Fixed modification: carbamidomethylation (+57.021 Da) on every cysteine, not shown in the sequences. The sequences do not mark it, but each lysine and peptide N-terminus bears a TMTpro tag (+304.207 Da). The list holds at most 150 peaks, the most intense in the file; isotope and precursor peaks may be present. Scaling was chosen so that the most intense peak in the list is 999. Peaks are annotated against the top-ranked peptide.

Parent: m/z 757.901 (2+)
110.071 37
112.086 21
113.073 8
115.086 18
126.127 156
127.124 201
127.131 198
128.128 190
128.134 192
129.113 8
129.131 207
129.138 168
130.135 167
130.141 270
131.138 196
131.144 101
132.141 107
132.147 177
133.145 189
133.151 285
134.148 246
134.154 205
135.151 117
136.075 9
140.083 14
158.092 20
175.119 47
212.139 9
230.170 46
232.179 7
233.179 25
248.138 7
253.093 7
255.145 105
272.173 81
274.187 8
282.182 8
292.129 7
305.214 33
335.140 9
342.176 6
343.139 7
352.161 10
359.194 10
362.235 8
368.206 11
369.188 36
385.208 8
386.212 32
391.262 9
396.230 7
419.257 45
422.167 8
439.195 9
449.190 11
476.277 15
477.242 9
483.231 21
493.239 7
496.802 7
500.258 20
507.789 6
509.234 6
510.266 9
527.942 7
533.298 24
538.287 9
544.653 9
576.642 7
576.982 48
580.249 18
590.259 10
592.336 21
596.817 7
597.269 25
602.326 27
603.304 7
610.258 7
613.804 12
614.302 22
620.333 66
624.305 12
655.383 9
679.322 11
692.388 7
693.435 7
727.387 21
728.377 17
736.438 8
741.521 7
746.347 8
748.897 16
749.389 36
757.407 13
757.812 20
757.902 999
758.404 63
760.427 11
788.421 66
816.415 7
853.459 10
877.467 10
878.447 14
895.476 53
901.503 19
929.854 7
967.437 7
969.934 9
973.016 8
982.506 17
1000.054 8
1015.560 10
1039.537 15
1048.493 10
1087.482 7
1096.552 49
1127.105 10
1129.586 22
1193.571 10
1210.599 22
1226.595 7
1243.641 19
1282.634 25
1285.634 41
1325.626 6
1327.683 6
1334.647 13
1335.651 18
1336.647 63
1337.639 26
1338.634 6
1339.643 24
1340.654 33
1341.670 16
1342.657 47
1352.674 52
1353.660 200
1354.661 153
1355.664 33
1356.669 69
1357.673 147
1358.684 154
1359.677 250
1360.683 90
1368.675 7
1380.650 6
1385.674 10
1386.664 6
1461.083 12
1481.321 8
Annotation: 175.119 = y1 +R; 272.173 = y2 +P; 386.212 = y3 +N; 500.258 = y4 +N; 614.302 = y5 +N; 727.387 = y6 +L; 895.476 = y8 +PA; 982.506 = y9 +S; 1039.537 = y10 +G; 1096.552 = y11 +G; 419.257 = b1 +N; 476.277 = b2 +G; 533.298 = b3 +G; 620.333 = b4 +S; 788.421 = b6 +PA; 901.503 = b7 +L; 1015.560 = b8 +N; 1129.586 = b9 +N; 1243.641 = b10 +N; 158.092 = y1-NH3; 255.145 = y2-NH3; 368.206 = y3-H2O; 369.188 = y3-NH3; 483.231 = y4-NH3; 597.269 = y5-NH3; 878.447 = y8-NH3; 602.326 = b4-H2O; 603.304 = b4-NH3; 1226.595 = b10-NH3; 391.262 = a1; 592.336 = a4; 760.427 = a6; 748.897 = parent-H2O²⁺; 749.389 = parent-NH3²⁺; 757.902 = parent²⁺; 282.182 = int. PAL; 342.176 = int. LNN; 343.139 = int. NNN; 510.266 = int. PALNN; 112.086 = imm(R-NH3); 129.113 = imm(R); 305.214 = tag ion; 126.127 = reporter; 127.124 = reporter; 127.131 = reporter; 128.128 = reporter; 128.134 = reporter; 129.131 = reporter; 129.138 = reporter; 130.135 = reporter; 130.141 = reporter; 131.138 = reporter; 131.144 = reporter; 132.141 = reporter; 132.147 = reporter; 133.145 = reporter; 133.151 = reporter; 134.148 = reporter; 134.154 = reporter; 135.151 = reporter; 758.404 = parent²⁺ M+1
Rank 1: NGGSPALNNNPR
Match confidence: near certain, 99%
Next best: -
Formula: C56[13C]7H104N20[15N]2O21; Explained intensity: 71%; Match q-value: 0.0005; Protein's organism: Homo sapiens; Observed mass: 1513.787 Da; Stretches of unproven order: P5-A6

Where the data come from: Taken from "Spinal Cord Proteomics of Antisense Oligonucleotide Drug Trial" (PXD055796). Sample from Homo sapiens. Sample details: run type: fraction series; material: spinal cord tissue; extract: high-pH reversed-phase peptide fraction; fraction: 60. Peptides were produced with trypsin as the protease. Acquisition details: instrument Orbitrap Astral, fragmentation HCD.